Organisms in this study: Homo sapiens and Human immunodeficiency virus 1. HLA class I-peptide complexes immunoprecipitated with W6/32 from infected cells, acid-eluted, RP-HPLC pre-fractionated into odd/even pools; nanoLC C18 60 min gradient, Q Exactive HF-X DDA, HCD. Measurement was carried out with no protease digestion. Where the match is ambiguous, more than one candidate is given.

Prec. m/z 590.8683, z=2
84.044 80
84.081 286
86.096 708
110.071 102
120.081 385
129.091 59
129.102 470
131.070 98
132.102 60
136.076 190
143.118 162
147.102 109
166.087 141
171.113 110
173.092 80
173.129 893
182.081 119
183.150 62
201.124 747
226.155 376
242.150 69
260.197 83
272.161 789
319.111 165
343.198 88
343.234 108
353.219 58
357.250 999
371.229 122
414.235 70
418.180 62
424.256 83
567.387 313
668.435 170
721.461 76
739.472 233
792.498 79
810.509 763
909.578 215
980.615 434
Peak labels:
84.081  K-NH3 immonium
86.096  L/I immonium
132.102  y1+
143.118  int(AV-CO)
171.113  int(AV)
173.092  int(AT)
173.129  a2+
201.124  b2+
226.155  int(PK)
242.150  int(AVA)
260.197  y2+
272.161  b3+
343.198  int(VAAT)
343.234  a4+
353.219  b4-H2O+
357.250  y3+
371.229  b4+
424.256  b5-H2O+
567.387  y5+
668.435  y6+
721.461  y7-H2O+
739.472  y7+
792.498  y8-H2O+
810.509  y8+
909.578  y9+
980.615  y10+
What it could be:
  SIAVAATPIPKL (0.99)
Molecular formula: C55H97N13O15
Mass error: -0.6 ppm
Cleavages seen: 9 of 11
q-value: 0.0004
Source protein: Dipeptidyl peptidase 1 (CTSC, P53634)
Position in protein: 452-463
Organism: Homo sapiens
Precursor neutral mass: 1179.722 Da
Order taken from the database: S1-I2, P8-I9